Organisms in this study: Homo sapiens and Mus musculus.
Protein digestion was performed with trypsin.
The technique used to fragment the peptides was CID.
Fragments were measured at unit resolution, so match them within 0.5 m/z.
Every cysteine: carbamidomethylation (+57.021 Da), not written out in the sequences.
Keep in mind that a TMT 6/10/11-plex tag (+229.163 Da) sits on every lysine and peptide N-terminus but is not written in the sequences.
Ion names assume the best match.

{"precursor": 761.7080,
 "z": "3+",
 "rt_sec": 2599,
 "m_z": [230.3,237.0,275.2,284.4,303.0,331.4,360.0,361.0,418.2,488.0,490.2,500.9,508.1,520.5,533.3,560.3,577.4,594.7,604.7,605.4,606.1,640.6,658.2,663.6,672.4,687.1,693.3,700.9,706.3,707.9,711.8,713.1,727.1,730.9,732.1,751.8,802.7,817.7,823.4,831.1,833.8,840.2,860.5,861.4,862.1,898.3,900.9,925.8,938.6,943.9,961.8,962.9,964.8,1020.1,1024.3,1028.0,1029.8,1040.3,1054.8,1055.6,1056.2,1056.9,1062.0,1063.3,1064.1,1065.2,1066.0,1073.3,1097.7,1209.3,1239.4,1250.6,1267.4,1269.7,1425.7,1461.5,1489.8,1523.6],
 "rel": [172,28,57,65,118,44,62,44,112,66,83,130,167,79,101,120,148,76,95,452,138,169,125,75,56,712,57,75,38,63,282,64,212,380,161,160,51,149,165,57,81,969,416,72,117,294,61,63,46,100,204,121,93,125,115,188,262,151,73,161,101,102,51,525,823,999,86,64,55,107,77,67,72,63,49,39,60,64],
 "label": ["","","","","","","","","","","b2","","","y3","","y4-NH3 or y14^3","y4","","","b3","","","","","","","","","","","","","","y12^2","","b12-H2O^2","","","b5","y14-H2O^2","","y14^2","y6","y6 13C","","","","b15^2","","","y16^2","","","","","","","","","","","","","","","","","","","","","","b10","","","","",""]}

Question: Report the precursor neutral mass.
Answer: 2282.102 Da, the result of (m/z minus 1.00728) times 3.

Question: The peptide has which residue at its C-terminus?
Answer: K (lysine).

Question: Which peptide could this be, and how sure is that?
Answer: MEDSMGGCGIRPWGSGK - 99%

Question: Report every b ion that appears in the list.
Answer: b2, b3, b5, b10 and b15.

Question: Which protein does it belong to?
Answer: Intracellular hyaluronan-binding protein 4 (Habp4, Q9JKS5, Mus musculus), residues 227 to 243.